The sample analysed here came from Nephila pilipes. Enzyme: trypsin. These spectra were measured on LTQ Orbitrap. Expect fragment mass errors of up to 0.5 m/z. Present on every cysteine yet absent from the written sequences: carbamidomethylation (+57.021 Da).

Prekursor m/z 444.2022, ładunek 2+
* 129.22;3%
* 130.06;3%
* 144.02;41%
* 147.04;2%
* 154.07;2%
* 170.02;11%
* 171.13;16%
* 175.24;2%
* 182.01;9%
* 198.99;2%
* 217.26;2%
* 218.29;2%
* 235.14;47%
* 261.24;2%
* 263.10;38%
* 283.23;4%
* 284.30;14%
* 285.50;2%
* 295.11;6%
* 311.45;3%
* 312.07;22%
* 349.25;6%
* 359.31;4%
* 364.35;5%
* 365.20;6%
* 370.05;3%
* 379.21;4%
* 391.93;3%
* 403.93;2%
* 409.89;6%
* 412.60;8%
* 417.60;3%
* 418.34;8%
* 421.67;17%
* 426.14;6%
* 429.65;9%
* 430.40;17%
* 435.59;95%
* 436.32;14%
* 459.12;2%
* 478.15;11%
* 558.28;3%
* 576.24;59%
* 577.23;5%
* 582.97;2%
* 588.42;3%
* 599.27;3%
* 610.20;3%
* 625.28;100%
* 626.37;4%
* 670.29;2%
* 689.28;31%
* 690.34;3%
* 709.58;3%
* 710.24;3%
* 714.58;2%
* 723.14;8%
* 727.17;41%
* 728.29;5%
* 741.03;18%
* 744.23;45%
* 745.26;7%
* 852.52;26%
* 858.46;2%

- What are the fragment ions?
  147.04 y1; 218.29 y2; 235.14 a2; 263.10 b2; 349.25 y3; 435.59 prec-H2O++; 478.15 y4; 625.28 y5; 626.37 y5 13C; 670.29 b5; 723.14 b6-H2O; 741.03 b6

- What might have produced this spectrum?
  DFFEMAK
Confidence: probable
Runners-up: none close

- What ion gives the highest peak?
  The identity of the m/z 625.28 peak is y5: the last 5 residues (FEMAK), charge 1+.

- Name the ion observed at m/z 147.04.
  The peak at m/z 147.04 is the ion y1, which here means the last residue (K), charge 1+.